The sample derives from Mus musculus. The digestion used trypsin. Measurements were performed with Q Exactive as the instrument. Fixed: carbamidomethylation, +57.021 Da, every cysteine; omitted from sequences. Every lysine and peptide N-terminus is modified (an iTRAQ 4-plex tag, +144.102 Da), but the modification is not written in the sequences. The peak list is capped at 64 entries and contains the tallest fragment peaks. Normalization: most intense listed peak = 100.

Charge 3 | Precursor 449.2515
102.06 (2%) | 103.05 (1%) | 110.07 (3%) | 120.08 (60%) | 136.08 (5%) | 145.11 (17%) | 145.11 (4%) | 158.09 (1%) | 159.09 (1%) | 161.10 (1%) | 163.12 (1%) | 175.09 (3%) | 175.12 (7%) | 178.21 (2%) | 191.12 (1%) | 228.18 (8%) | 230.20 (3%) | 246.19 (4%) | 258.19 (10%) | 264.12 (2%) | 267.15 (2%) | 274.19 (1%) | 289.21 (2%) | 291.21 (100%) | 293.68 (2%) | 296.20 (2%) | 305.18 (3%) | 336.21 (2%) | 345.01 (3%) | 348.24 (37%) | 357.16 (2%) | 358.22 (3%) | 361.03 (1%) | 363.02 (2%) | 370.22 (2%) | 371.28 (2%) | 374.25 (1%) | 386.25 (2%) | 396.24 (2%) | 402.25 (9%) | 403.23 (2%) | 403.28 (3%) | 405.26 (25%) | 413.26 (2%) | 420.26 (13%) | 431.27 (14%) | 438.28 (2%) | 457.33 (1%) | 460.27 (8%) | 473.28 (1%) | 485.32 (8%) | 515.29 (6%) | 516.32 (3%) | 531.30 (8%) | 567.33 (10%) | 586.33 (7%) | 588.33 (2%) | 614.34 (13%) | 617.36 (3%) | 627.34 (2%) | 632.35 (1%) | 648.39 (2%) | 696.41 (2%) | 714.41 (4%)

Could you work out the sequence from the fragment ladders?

The precursor has m/z 449.2515 and charge 3+, which gives a neutral mass of 1344.733 Da.

Here is the y series, read from the C-terminus and starting from water plus a proton (19.018):
y1 291.21: +272.19 = K(+144.10)
y2 420.26: +129.05 = E
y3 567.33: +147.07 = F
What is left from the last y ion to MH+: 778.41 = a gap, not read here

b series | from N-terminus | start H+ (1.007):
b1 258.19: +257.18 = L/I with the terminal +144.10
b3 531.30: +273.11 = maybe C(+57.02) + L/I, or S + W; order not shown
b4 632.35: +101.05 = T

Joining the ladders at b 632.35 and y 567.33: 147.07 = F

So far the sequence reads L[273.11]TFFEK, with masses in place of the unread parts. I and L are not distinguished.

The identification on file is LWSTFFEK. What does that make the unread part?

273.11 = WS (calculated 273.111)
Calculated mass 1344.732 Da; observed 1344.733 Da.

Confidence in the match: near certain, 99%
Assignments: y(1) at 291.21 | F immonium at 120.08 | cleaved tag at 145.11 | b(4)-H2O at 614.34 | y(2) at 420.26 | y(3) at 567.33 | b(1) at 258.19 | y(2)-H2O at 402.25 | b(3) at 531.30 | a(1) at 230.20 | E immonium at 102.06 | W immonium at 159.09 | y(1)-NH3 at 274.19 | b(4) at 632.35